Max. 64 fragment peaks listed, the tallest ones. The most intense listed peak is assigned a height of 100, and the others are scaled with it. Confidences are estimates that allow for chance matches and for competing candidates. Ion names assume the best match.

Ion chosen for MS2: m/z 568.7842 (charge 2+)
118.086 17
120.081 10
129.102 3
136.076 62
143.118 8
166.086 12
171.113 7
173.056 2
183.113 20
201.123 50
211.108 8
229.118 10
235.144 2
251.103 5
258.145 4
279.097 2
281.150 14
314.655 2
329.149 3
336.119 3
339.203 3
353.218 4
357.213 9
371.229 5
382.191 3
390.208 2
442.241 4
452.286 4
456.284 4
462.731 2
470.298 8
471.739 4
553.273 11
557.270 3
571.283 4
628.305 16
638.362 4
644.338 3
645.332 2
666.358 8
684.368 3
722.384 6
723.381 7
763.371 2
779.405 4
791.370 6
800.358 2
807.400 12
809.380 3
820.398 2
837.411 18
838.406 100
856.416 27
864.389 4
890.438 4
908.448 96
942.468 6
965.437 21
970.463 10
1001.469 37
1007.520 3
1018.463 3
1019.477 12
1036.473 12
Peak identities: 118.09 = y_1, 281.15 = y_2, 722.38 = y_6, 837.41 = y_7, 908.45 = y_8, 1007.52 = y_9, 229.12 = b_2, 571.28 = b_5, 684.37 = b_6, 856.42 = b_8, 1019.48 = b_9, 890.44 = y_8-H2O, 211.11 = b_2-H2O, 553.27 = b_5-H2O, 666.36 = b_6-H2O, 723.38 = b_7-H2O, 838.41 = b_8-H2O, 1001.47 = b_9-H2O, 201.12 = a_2, 173.06 = internal-GD, 251.10 = internal-DY-CO, 279.10 = internal-DY, 336.12 = internal-GDY, 442.24 = internal-VADR, 136.08 = Y immonium
Interpretation: EVADRIGDYV
Confidence: very high, 99%
Modified residues: none | Matched intensity: 69% | Backbone bonds with an ion: 8 of 9 | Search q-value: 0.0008 | Precursor neutral mass: 1135.554 Da | Residues the ladder does not order: G7-D8
Another precursor seems to contribute: VATTRDYYF (2+, m/z 568.27): 166.09 = y_1, 171.11 = b_2, 329.15 = y_2, 644.34 = b_6, 807.40 = b_7, 864.39 = y_6, 965.44 = y_7, 970.46 = b_8, 1036.47 = y_8

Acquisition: Sample: Homo sapiens. Sample details: extract: HLA-I bound peptides (immunoprecipitation). Data were acquired on peptides that had not been treated with a protease. The peptide ions were fragmented by HCD; the mass spectrometer was Orbitrap Fusion Lumos.